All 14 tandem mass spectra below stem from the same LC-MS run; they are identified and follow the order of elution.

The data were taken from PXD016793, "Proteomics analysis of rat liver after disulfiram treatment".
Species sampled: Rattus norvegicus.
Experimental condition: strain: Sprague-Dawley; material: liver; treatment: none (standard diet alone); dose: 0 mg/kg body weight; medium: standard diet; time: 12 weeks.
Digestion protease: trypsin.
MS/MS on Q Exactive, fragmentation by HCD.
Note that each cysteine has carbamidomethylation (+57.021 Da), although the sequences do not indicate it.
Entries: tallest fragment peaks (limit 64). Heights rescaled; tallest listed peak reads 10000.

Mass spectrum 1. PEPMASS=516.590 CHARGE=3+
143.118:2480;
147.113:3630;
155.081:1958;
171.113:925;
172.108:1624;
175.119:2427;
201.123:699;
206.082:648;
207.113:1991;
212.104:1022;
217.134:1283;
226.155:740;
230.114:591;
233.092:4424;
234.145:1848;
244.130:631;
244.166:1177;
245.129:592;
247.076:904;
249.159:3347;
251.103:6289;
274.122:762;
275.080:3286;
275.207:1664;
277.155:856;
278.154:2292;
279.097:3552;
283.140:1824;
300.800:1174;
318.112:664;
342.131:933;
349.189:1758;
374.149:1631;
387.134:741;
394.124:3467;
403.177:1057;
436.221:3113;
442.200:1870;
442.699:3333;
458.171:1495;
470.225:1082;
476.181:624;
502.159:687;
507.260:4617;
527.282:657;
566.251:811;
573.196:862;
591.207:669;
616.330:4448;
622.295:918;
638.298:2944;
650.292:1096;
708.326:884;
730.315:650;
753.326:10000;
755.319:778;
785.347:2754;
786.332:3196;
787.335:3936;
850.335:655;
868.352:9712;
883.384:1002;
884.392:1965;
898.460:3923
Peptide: YLCNVPGQPEDKK
Match probability: 0.90
Competing matches: n/a
Calculated monoisotopic mass: 1546.7450 Da | Intensity explained: 15% | Residues whose order the peaks leave open: Y1-L2, C3-V5, P6-Q8, P9-D11
Ion assignments: 616.330 [y(5)], 898.460 [y(8)], 147.113 [y(1)], 249.159 [a(2)], 275.207 [y(2)], 650.292 [b(5)], 277.155 [b(2)], 730.315 [b(6)-NH3]

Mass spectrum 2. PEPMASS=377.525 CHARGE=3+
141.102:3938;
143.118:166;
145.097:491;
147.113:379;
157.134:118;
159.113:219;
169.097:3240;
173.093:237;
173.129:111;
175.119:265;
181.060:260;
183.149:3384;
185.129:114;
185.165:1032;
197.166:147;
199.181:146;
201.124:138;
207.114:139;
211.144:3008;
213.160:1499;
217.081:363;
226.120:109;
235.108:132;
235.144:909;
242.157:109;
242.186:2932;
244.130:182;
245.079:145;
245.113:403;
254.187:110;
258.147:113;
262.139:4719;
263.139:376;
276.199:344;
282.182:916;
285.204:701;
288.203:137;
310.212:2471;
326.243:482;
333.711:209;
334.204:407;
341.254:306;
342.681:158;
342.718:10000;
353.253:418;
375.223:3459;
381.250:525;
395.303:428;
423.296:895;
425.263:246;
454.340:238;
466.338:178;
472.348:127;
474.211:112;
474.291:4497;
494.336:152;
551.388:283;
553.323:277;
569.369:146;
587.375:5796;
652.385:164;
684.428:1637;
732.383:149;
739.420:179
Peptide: DEFSVQHIR
Match probability: 0.90
Competing matches: n/a
Calculated monoisotopic mass: 1129.5516 Da | Intensity explained: 3% | Residues whose order the peaks leave open: D1-E2
Ion assignments: 217.081 [a(2)], 553.323 [y(4)], 175.119 [y(1)], 425.263 [y(3)], 739.420 [y(6)], 652.385 [y(5)], 245.079 [b(2)], 288.203 [y(2)]

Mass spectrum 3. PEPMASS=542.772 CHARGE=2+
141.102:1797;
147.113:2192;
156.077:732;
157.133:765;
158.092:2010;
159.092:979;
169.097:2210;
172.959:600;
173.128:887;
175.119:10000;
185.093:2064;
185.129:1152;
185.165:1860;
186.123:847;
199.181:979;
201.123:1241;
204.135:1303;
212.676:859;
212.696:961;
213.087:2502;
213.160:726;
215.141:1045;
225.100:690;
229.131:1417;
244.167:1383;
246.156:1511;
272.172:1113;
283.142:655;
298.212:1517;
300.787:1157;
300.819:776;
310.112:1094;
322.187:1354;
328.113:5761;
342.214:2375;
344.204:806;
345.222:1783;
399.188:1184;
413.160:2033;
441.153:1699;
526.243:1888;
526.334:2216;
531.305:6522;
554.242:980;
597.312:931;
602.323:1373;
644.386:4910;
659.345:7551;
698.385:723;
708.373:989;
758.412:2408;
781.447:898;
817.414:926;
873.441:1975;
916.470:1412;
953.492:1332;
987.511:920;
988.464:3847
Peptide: MGDHLWVAR
Match probability: 0.99
Competing matches: n/a
Calculated monoisotopic mass: 1083.5284 Da | Intensity explained: 36% | Residues whose order the peaks leave open: G2-D3
Ion assignments: 175.119 [y(1)], 531.305 [y(4)], 644.386 [y(5)], 413.160 [a(4)], 158.092 [y(1)-NH3], 526.243 [a(5)], 345.222 [y(3)], 441.153 [b(4)], 246.156 [y(2)], 229.131 [y(2)-NH3], 953.492 [y(8)], 310.112 [internal GDH], 554.242 [b(5)], 159.092 [immonium W], 781.447 [y(6)]

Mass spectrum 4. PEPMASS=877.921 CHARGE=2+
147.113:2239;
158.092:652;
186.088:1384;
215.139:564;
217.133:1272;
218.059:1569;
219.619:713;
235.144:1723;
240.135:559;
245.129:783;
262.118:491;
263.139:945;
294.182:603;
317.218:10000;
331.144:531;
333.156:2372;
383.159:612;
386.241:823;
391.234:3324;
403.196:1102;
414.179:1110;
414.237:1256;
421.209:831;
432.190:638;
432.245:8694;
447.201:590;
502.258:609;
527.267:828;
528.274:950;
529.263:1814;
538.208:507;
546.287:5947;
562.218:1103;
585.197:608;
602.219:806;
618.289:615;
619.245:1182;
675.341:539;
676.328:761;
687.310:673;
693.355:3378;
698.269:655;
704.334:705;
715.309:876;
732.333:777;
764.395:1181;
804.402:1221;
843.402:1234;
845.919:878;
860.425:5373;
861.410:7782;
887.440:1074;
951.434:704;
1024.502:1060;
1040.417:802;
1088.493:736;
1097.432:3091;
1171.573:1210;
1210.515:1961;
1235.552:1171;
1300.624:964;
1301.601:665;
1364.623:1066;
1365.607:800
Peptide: VYGTVFHM(ox)NQGNPFK
Match probability: 0.99
Competing matches: n/a
Calculated monoisotopic mass: 1753.8246 Da | Intensity explained: 19% | Residues whose order the peaks leave open: V1-Y2, G3-T4, N9-N12
Ion assignments: 391.234 [y(3)], 147.113 [y(1)], 235.144 [a(2)], 804.402 [b(7)], 1235.552 [y(10)], 403.196 [b(4)-H2O], 887.440 [y(8)-CH4SO], 1024.502 [y(9)-CH4SO], 263.139 [b(2)], 845.919 [precursor-CH4SO^2+], 421.209 [b(4)], 245.129 [b(2)-H2O], 1088.493 [y(9)], 951.434 [b(8)], 618.289 [y(10)^2+], 294.182 [y(2)]
Another precursor seems to contribute: GCITIIGGGDTATCCAK [z=2] - 218.059 [b(2)], 331.144 [b(3)], 432.190 [b(4)], 538.208 [y(4)], 1040.417 [y(10)], 1097.432 [y(11)], 1210.515 [y(12)]

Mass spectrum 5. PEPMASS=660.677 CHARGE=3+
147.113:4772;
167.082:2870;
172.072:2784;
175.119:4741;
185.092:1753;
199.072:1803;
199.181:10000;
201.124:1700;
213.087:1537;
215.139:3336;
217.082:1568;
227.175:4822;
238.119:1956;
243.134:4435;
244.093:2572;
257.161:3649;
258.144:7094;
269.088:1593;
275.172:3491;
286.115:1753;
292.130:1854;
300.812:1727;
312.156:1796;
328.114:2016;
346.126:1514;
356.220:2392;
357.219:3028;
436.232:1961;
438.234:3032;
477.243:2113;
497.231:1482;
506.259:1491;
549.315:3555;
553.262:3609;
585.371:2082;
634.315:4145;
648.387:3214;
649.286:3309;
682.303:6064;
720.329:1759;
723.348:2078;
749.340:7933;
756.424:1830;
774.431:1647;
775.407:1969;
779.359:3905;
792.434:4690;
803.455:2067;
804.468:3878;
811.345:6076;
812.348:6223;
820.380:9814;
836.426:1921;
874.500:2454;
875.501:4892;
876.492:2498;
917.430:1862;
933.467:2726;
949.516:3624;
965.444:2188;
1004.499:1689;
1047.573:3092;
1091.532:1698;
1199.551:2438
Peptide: HANLLVGSPSALADQTTER
Match probability: 0.99
Competing matches: n/a
Calculated monoisotopic mass: 1979.0072 Da | Intensity explained: 27% | Residues whose order the peaks leave open: H1-L4, G7-S8, T16-E18
Ion assignments: 820.380 [y(7)], 749.340 [y(6)], 175.119 [y(1)], 792.434 [b(8)], 634.315 [y(5)], 549.315 [b(5)], 648.387 [b(6)], 1047.573 [b(11)], 933.467 [y(8)], 775.407 [b(8)-NH3], 436.232 [b(4)], 1091.532 [y(10)], 1004.499 [y(9)], 774.431 [b(8)-H2O], 506.259 [y(4)]
Another precursor seems to contribute: LLTQHENIKNEIDNYEEDYQK [z=4] - 147.113 [y(1)], 227.175 [b(2)], 275.172 [y(2)], 438.234 [y(3)], 553.262 [y(4)], 682.303 [y(5)], 811.345 [y(6)], 836.426 [b(7)], 949.516 [b(8)]

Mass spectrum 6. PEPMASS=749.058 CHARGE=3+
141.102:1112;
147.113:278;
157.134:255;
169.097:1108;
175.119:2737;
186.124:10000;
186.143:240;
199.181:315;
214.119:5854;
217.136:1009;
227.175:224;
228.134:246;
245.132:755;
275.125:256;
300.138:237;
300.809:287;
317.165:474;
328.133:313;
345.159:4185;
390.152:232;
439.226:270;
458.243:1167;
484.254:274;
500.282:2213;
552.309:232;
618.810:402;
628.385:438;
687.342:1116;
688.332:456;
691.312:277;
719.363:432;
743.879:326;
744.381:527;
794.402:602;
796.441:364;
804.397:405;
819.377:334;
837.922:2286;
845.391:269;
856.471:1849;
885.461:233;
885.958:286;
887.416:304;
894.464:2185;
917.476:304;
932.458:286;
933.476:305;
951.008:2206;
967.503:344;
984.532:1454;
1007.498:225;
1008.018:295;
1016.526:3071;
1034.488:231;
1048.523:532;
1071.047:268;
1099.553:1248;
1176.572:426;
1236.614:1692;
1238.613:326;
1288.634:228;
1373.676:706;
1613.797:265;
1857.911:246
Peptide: NVMLLSTIHHDQPMKPLDR
Match probability: 0.99
Competing matches: n/a
Calculated monoisotopic mass: 2244.1507 Da | Intensity explained: 82% | Residues whose order the peaks leave open: N1-V2, T7-I8, M14-K15, P16-D18
Ion assignments: 186.124 [a(2)], 214.119 [b(2)], 345.159 [b(3)], 1016.526 [y(17)^2+], 175.119 [y(1)], 837.922 [y(14)^2+], 500.282 [y(4)], 951.008 [y(16)^2+], 894.464 [y(15)^2+], 856.471 [y(7)], 1236.614 [y(10)], 984.532 [y(8)], 1099.553 [y(9)], 458.243 [b(4)], 687.342 [y(11)^2+], 217.136 [internal ML-CO], 245.132 [internal ML], 1373.676 [y(11)], 794.402 [y(13)^2+], 744.381 [b(13)^2+ 13C], 317.165 [a(3)], 618.810 [y(10)^2+], 967.503 [y(8)-NH3], 743.879 [b(13)^2+], 199.181 [internal LL-CO], 328.133 [b(3)-NH3], 1008.018 [y(17)-NH3^2+], 885.958 [y(15)-NH3^2+], 484.254 [y(8)-NH3^2+], 439.226 [internal STIH], 275.125 [internal HH], 885.461 [y(15)-H2O^2+], 390.152 [internal HHD], 227.175 [internal LL]

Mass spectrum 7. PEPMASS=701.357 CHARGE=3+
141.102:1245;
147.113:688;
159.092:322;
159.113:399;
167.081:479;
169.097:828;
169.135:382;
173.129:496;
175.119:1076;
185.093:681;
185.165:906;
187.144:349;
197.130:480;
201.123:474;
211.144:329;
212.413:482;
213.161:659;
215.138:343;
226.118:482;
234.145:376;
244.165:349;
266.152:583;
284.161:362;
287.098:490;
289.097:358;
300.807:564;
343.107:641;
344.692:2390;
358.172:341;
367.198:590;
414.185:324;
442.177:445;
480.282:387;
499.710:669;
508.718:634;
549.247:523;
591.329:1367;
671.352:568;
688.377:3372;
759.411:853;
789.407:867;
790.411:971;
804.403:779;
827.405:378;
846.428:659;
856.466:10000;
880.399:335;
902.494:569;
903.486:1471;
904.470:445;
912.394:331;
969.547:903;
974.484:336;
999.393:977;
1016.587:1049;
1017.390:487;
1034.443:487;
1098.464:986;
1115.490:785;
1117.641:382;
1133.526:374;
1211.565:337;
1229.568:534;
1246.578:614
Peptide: QCAVYHTSSVLPAPPFTAR
Match probability: 0.90
Competing matches: n/a
Calculated monoisotopic mass: 2101.0415 Da | Intensity explained: 58% | Residues whose order the peaks leave open: Q1-C2, A3-S9, P15-A18
Ion assignments: 856.466 [y(8)], 688.377 [y(6)], 344.692 [y(6)^2+], 591.329 [y(5)], 141.102 [internal PA-CO], 175.119 [y(1)], 185.165 [internal VL-CO], 969.547 [y(9)], 759.411 [y(7)], 169.097 [internal PA], 1115.490 [b(10)-H2O], 213.161 [internal VL], 343.107 [b(3)-NH3], 508.718 [b(9)-H2O^2+], 1246.578 [b(11)], 266.152 [internal PAP], 671.352 [y(6)-NH3], 1229.568 [b(11)-NH3], 1017.390 [b(9)-NH3], 1034.443 [b(9)], 442.177 [b(4)-NH3], 1133.526 [b(10)], 289.097 [b(2)], 211.144 [internal LP]

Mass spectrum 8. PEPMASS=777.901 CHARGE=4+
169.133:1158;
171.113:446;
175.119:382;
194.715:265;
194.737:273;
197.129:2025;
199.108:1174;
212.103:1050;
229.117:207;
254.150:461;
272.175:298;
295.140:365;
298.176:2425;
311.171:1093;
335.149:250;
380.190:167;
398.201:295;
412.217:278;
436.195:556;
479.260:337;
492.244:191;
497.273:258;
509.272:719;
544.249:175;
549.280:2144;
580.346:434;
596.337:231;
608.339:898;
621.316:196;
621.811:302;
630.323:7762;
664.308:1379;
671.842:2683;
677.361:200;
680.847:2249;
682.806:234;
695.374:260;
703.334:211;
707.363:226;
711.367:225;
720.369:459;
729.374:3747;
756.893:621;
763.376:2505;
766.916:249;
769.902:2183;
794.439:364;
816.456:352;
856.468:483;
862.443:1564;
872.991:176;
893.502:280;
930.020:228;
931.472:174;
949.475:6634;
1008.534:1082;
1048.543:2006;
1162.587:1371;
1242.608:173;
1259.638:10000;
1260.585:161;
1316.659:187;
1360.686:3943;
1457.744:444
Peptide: WIHEHPESAYNLVNSPHLKPAWVLDR
Match probability: 0.90
Competing matches: n/a
Calculated monoisotopic mass: 3107.5730 Da | Intensity explained: 4% | Residues whose order the peaks leave open: W1-H5, P6-A9, N14-K19, P20-D25
Ion assignments: 856.468 [y(7)], 175.119 [y(1)], 816.456 [y(14)^2+], 272.175 [a(2)], 766.916 [y(13)^2+], 682.806 [b(11)^2+], 930.020 [y(16)^2+], 703.334 [b(5)], 872.991 [y(15)^2+], 544.249 [b(9)^2+]

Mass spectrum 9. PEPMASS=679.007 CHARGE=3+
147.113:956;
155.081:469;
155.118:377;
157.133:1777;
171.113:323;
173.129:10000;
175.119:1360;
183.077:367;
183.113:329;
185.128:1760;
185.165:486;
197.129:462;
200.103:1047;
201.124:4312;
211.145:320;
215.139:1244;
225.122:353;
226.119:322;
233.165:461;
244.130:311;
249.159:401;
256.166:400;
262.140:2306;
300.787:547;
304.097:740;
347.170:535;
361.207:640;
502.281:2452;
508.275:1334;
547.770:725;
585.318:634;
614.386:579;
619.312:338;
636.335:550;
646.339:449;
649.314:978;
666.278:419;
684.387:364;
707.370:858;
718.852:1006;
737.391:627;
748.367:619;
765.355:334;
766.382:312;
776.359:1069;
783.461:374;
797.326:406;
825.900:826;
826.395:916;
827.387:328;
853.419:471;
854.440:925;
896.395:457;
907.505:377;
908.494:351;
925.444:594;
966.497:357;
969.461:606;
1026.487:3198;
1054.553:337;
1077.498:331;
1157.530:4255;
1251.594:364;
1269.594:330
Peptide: ALAQVDGVADFSVDRWER selected as M+1
Match probability: 0.90
Competing matches: n/a
Calculated monoisotopic mass: 2032.9967 Da | Intensity explained: 26% | Residues whose order the peaks leave open: A1-L2, G7-D10, F11-D14, R15-E17
Ion assignments: 1157.530 [b(12)-NH3], 157.133 [a(2)], 185.128 [b(2)], 175.119 [y(1)], 776.359 [y(13)^2+], 718.852 [y(12)^2+], 826.395 [y(14)^2+ 13C], 825.900 [y(14)^2+], 547.770 [y(8)^2+], 737.391 [b(8)-NH3], 925.444 [y(16)^2+], 646.339 [y(4)], 256.166 [b(3)], 1077.498 [y(8)-NH3]
Another precursor seems to contribute: TVMGDFAQFVDK [z=2] - 147.113 [y(1)], 201.124 [b(2)], 262.140 [y(2)], 361.207 [y(3)], 508.275 [y(4)], 636.335 [y(5)], 707.370 [y(6)], 854.440 [y(7)], 969.461 [y(8)], 1026.487 [y(9)]

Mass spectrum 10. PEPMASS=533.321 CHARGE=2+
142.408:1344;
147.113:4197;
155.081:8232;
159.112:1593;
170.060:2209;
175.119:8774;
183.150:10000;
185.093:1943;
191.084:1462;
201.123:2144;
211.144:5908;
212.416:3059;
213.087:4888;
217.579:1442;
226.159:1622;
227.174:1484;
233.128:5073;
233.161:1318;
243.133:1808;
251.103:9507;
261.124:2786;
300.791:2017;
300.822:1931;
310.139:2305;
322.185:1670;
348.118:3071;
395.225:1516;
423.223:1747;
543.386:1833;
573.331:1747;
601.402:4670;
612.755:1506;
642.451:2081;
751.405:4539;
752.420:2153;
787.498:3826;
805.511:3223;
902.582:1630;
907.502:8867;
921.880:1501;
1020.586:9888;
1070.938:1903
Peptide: YPYVAVLLK
Match probability: 0.90
Competing matches: n/a
Calculated monoisotopic mass: 1064.6270 Da | Intensity explained: 14% | Residues whose order the peaks leave open: A5-L8
Ion assignments: 233.128 [a(2)], 147.113 [y(1)], 805.511 [y(7)], 261.124 [b(2)], 642.451 [y(6)], 543.386 [y(5)], 902.582 [y(8)]

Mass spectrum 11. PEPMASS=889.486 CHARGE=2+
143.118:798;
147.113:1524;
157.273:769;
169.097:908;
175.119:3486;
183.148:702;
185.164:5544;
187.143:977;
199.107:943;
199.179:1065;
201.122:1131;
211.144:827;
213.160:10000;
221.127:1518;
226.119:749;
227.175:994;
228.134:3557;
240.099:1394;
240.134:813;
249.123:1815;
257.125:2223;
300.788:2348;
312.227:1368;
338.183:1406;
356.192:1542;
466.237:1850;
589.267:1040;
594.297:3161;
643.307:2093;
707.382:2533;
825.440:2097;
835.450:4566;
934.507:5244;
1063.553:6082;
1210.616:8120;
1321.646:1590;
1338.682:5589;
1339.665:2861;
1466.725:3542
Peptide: VLVQQFEVQLQQYR
Match probability: 0.99
Competing matches: n/a
Calculated monoisotopic mass: 1776.9523 Da | Intensity explained: 72% | Residues whose order the peaks leave open: V1-L2
Ion assignments: 213.160 [b(2)], 1210.616 [y(9)], 1063.553 [y(8)], 1338.682 [y(10)], 185.164 [a(2)], 934.507 [y(7)], 835.450 [y(6)], 228.134 [internal VQ], 1466.725 [y(11)], 175.119 [y(1)], 594.297 [y(4)], 707.382 [y(5)], 257.125 [internal QQ], 466.237 [y(3)], 1321.646 [y(10)-NH3], 356.192 [internal VQQ], 338.183 [y(2)], 312.227 [b(3)]

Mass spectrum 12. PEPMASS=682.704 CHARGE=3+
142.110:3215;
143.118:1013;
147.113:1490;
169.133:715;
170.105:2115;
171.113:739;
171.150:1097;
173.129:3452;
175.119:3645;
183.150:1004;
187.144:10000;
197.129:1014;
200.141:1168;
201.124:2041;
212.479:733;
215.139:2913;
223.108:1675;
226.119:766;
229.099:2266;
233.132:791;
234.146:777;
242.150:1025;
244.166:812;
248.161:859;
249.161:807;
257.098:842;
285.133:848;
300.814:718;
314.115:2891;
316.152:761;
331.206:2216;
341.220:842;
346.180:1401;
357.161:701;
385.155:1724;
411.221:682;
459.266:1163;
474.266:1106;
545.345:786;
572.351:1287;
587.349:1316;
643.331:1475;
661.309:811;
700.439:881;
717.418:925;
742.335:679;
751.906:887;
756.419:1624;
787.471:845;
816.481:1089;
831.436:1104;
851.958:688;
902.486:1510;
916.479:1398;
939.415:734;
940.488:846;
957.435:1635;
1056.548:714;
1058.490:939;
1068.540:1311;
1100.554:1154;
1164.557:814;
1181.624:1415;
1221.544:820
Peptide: TLESLLAHLQEEHGLTVR
Match probability: 0.90
Competing matches: n/a
Calculated monoisotopic mass: 2045.0906 Da | Intensity explained: 28% | Residues whose order the peaks leave open: T1-L2, S4-L5, L6-H8, E11-H13, G14-V17
Ion assignments: 187.144 [a(2)], 175.119 [y(1)], 215.139 [b(2)], 1181.624 [y(10)], 916.479 [y(16)^2+], 1068.540 [y(9)], 197.129 [b(2)-H2O], 751.906 [y(13)^2+], 940.488 [y(8)], 545.345 [y(5)], 851.958 [y(15)^2+]

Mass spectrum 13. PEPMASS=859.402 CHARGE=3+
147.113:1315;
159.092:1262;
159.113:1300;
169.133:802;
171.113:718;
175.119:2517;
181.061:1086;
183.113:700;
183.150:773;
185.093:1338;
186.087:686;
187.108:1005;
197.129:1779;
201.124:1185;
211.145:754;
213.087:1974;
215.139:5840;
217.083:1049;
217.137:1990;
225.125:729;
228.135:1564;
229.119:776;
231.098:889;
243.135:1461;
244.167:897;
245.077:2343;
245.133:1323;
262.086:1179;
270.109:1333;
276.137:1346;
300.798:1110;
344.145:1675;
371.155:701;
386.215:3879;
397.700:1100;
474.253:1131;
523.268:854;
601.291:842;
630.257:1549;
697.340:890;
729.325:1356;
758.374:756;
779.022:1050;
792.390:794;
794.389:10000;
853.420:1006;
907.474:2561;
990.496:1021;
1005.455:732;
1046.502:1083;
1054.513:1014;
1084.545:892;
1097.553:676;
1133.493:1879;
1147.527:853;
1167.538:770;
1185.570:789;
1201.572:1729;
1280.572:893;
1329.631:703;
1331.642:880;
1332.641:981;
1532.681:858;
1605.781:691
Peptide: ELPDGTCVVEFQFM(ox)LPSSHPNR
Match probability: 0.90
Competing matches: n/a
Calculated monoisotopic mass: 2575.1835 Da | Intensity explained: 43% | Residues whose order the peaks leave open: E1-L2, P3-F11, P20-N21
Ion assignments: 794.389 [y(7)], 215.139 [a(2)], 386.215 [y(3)], 907.474 [y(8)], 175.119 [y(1)], 1201.572 [y(10)], 630.257 [internal PDGTCV], 243.135 [b(2)], 270.109 [internal PDG], 397.700 [y(7)^2+], 1054.513 [y(9)], 697.340 [y(6)], 523.268 [y(4)], 601.291 [y(10)^2+], 1167.538 [y(20)^2+], 225.125 [b(2)-H2O], 1329.631 [y(11)], 371.155 [internal PDGT]

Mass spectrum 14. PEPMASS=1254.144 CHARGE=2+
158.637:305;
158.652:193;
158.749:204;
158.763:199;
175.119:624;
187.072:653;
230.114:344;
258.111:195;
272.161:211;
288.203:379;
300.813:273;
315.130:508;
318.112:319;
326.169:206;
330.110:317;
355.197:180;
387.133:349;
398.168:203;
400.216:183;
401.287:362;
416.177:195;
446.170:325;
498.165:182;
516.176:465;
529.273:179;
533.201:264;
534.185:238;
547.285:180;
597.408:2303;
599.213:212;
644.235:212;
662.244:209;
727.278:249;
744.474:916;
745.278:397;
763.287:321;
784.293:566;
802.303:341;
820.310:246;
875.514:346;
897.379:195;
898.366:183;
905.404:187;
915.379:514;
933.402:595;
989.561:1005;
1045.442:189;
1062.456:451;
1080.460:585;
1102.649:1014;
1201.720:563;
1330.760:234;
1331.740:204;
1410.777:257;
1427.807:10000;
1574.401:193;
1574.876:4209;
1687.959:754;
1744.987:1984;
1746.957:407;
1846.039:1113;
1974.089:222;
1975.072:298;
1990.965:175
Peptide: ESMGEQTGLFPEVLNMFPVLLR
Match probability: 0.99
Competing matches: n/a
Calculated monoisotopic mass: 2506.2600 Da | Intensity explained: 86% | Residues whose order the peaks leave open: E1-E5, P18-V19
Ion assignments: 1427.807 [y(12)], 1574.876 [y(13)], 597.408 [y(5)], 1744.987 [y(15)], 1846.039 [y(16)], 1102.649 [y(9)], 989.561 [y(8)], 744.474 [y(6)], 1687.959 [y(14)], 187.072 [internal GE], 175.119 [y(1)], 933.402 [b(9)], 1080.460 [b(10)], 1201.720 [y(10)], 915.379 [b(9)-H2O], 315.130 [internal GEQ], 516.176 [b(5)-H2O], 1062.456 [b(10)-H2O], 745.278 [b(7)-H2O], 288.203 [y(2)], 401.287 [y(3)], 387.133 [b(4)-H2O], 875.514 [y(7)], 230.114 [internal QT], 802.303 [b(8)-H2O], 446.170 [internal MGEQ], 763.287 [b(7)], 318.112 [internal MGE], 330.110 [b(3)-H2O], 1410.777 [y(12)-NH3], 820.310 [b(8)], 534.185 [b(5)], 1330.760 [y(11)], 1974.089 [y(17)], 644.235 [b(6)-H2O], 272.161 [internal TGL], 662.244 [b(6)], 326.169 [internal PEV], 416.177 [internal GEQT], 905.404 [a(9)], 400.216 [internal QTGL]